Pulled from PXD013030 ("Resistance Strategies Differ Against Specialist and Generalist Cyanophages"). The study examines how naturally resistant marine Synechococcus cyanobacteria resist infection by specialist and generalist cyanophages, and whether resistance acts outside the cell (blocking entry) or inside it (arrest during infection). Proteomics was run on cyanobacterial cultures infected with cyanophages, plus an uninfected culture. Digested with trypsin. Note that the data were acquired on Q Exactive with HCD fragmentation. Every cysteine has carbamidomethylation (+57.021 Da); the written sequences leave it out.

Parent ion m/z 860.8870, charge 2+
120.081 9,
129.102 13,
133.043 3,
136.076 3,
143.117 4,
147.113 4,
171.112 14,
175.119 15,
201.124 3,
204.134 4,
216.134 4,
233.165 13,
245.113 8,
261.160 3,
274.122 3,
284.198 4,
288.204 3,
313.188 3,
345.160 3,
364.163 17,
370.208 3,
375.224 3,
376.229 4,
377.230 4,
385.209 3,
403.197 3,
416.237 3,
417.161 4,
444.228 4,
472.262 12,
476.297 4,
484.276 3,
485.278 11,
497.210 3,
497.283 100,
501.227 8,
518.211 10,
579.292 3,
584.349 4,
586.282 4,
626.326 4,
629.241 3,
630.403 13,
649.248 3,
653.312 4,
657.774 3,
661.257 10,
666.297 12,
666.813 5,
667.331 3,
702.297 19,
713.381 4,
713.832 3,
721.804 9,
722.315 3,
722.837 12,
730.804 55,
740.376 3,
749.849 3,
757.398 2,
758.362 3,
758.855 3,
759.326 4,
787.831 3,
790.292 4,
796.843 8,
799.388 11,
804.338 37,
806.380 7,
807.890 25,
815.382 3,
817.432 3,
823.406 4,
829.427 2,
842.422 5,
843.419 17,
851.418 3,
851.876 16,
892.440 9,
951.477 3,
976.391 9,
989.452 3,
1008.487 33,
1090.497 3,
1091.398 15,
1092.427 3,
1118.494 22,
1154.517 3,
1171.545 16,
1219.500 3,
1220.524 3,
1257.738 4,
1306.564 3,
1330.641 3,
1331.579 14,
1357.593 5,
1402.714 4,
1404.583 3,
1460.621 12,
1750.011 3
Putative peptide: IFGPSKDWECHCGK 99%
Molecular formula: C75H109N21O22S2
Monoisotopic mass: 1719.7497 Da
Share of listed intensity explained: 34%
Cleavages seen: 12 of 13
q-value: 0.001
Precursor neutral mass: 1719.759 Da
Residues whose order the peaks leave open: P4-S5
Peaks accounted for:
147.113  y1
204.134  y2
364.163  y3
501.227  y4
661.257  y5
790.292  y6
976.391  y7
1091.398  y8
1219.500  y9
702.297  y11^2+
1460.621  y12
730.804  y12^2+
804.338  y13^2+
261.160  b2
1220.524  b10
1357.593  b11
759.326  b12^2+
787.831  b13^2+
129.102  y1-H2O
721.804  y12-H2O^2+
233.165  a2
851.876  parent-H2O^2+
313.188  int. PSK
370.208  int. GPSK
120.081  immonium F
133.043  immonium C(cam)